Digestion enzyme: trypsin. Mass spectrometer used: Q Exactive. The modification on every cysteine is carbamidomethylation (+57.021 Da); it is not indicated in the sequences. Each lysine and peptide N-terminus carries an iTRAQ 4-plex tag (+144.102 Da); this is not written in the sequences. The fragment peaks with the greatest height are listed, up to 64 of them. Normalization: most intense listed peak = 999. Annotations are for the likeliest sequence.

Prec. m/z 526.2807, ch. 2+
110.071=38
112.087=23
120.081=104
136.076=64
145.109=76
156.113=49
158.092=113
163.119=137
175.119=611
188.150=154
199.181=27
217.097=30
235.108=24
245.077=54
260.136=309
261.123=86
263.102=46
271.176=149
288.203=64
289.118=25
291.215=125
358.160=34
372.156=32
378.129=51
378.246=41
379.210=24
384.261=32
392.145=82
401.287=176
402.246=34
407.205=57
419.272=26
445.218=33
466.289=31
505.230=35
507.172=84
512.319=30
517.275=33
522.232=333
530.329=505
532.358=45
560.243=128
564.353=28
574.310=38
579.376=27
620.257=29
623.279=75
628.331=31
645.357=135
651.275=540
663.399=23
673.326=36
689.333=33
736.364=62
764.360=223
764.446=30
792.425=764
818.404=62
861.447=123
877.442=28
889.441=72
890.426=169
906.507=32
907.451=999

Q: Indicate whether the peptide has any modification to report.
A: Yes, it is modified: deamidation on N1.

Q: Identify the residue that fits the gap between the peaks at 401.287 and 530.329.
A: The difference is 129.042, which corresponds to glutamate (E), residue mass 129.043.

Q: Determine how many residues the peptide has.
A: A total of 7 residues.

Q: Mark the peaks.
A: y1 (175.12), y2 (288.20), y3 (401.29), y4 (530.33), y5 (645.36), y6 (792.43), b1 (260.14), b2 (407.21), b3 (522.23), b4 (651.28), b5 (764.36), b6 (877.44), y1-NH3 (158.09), y2-NH3 (271.18), y3-NH3 (384.26), y4-H2O (512.32), y5-NH3 (628.33), a2 (379.21), a4 (623.28), a5 (736.36), prec-H2O^2 (517.28), FD-CO internal (235.11), DE internal (245.08), FD internal (263.10), DEI internal (358.16), FDE internal (392.15), FDEI internal (505.23), imm. R-NH3 (112.09), imm. F (120.08), cleaved tag (145.11)

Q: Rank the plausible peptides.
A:
1. N[+0.9840]FDEILR (high)